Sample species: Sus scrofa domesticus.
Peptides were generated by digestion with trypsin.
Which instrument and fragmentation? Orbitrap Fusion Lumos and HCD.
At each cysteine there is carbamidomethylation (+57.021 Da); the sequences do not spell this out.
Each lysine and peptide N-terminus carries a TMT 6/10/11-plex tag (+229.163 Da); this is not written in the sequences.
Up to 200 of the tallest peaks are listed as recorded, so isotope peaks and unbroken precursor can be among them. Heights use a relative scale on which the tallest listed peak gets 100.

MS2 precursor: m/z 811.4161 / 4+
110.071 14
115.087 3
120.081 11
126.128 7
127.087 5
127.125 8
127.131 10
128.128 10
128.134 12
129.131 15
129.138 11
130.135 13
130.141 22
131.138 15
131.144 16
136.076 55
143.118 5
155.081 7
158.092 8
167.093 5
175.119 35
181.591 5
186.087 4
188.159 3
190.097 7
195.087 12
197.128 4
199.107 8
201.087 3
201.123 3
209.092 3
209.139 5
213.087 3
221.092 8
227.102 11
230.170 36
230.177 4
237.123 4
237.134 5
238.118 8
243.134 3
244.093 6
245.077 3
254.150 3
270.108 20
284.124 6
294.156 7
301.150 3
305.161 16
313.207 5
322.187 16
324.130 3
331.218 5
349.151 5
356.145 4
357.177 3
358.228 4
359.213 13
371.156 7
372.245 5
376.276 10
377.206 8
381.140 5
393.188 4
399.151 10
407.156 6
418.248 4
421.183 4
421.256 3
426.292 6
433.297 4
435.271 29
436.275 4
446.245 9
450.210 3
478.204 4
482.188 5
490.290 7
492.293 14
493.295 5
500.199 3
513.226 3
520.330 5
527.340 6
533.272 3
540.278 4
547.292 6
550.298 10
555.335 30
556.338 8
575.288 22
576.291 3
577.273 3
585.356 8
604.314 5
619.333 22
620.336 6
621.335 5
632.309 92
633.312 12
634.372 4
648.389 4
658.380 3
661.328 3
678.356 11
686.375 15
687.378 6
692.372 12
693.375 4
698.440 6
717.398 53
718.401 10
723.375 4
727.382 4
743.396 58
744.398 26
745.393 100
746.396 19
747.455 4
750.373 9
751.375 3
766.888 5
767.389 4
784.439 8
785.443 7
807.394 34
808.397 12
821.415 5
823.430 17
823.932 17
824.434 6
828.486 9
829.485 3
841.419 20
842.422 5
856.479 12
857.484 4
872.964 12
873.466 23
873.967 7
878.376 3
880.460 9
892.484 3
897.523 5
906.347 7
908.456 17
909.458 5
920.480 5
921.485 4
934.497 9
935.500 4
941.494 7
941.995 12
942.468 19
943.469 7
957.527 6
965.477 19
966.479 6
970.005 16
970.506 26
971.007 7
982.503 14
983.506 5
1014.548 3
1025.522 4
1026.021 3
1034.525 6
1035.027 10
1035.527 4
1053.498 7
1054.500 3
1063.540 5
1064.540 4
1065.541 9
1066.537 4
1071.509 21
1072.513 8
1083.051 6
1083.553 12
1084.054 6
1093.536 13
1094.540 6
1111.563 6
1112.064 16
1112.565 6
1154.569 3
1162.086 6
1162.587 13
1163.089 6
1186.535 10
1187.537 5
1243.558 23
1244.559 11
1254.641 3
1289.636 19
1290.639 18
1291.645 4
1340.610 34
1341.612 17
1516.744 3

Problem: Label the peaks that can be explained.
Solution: 743.396 -> b(5)-CH4SO; 230.170 -> whole tag; 175.119 -> y(1); 807.394 -> b(5); 555.335 -> b(3)-CH4SO; 744.398 -> b(5)-CH4SO isotope; 970.506 -> y(17)++ isotope; 873.466 -> y(15)++ isotope; 619.333 -> b(3); 130.141 -> reporter ion; 1289.636 -> y(11); 1290.639 -> y(11) isotope; 823.932 -> y(14)++ isotope; 823.430 -> y(14)++; 1112.064 -> y(20)++ isotope; 131.144 -> reporter ion; 305.161 -> y(2)-NH3; 970.005 -> y(17)++; 322.187 -> y(2); 686.375 -> b(4)-CH4SO; 131.138 -> reporter ion; 129.131 -> reporter ion; 492.293 -> y(4); 110.071 -> immonium H; 130.135 -> reporter ion; 1162.587 -> y(21)++ isotope; 692.372 -> y(6); 941.995 -> y(16)++ isotope; 808.397 -> b(5) isotope; 872.964 -> y(15)++; 128.134 -> reporter ion; 1083.553 -> y(19)++ isotope; 856.479 -> b(6)-CH4SO; 129.138 -> reporter ion; 120.081 -> immonium F; 1035.027 -> y(18)++ isotope; 127.131 -> reporter ion; 128.128 -> reporter ion; 750.373 -> b(4); 934.497 -> y(8); 556.338 -> b(3)-CH4SO isotope; 127.125 -> reporter ion; 158.092 -> y(1)-NH3; 377.206 -> b(1); 490.290 -> b(2); 873.967 -> y(15)++ 2nd isotope; 971.007 -> y(17)++ 2nd isotope; 126.128 -> reporter ion; 941.494 -> y(16)++; 294.156 -> GHV internal; 1111.563 -> y(20)++; 426.292 -> b(2)-CH4SO; 1034.525 -> y(18)++; 1112.565 -> y(20)++ 2nd isotope; 1084.054 -> y(19)++ 2nd isotope; 687.378 -> b(4)-CH4SO isotope; 620.336 -> b(3) isotope; 284.124 -> GPE internal; 1162.086 -> y(21)++; 1083.051 -> y(19)++; 957.527 -> b(7)-CH4SO; 1163.089 -> y(21)++ 2nd isotope; 824.434 -> y(14)++ 2nd isotope; 920.480 -> b(6); 1063.540 -> y(9); 604.314 -> y(5)-NH3; 821.415 -> y(7); 493.295 -> y(4) isotope; 766.888 -> y(13)++; 693.375 -> y(6) isotope; 767.389 -> y(13)++ isotope; 1035.527 -> y(18)++ 2nd isotope; 1064.540 -> y(9) isotope; 857.484 -> b(6)-CH4SO isotope; 1291.645 -> y(11) 2nd isotope; 935.500 -> y(8) isotope; 723.375 -> y(12)++; 356.145 -> PEE internal; 421.183 -> PEGH internal; 1025.522 -> y(18)-H2O++; 921.485 -> b(6) isotope; 892.484 -> a(6); 1026.021 -> y(18)-H2O++ isotope; 1014.548 -> b(8)-CH4SO; 324.130 -> EGH internal; 421.256 -> y(3); 751.375 -> b(4) isotope

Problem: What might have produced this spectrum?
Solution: M(+15.99)LEMGITGPEGHVLSRPEELEAEAVFR
How sure: 0.99
Close rivals: n/a
Likely interfering peptide: ESEGLYGQPGDETYQDIFR (3+), giving 435.271 -> y(3); 446.245 -> b(2); 550.298 -> y(4); 575.288 -> b(3); 632.309 -> b(4); 678.356 -> y(5); 745.393 -> b(5); 841.419 -> y(6); 908.456 -> b(6); 942.468 -> y(7); 965.477 -> b(7); 1071.509 -> y(8); 1093.536 -> b(8); 1186.535 -> y(9); 1243.558 -> y(10); 1340.610 -> y(11)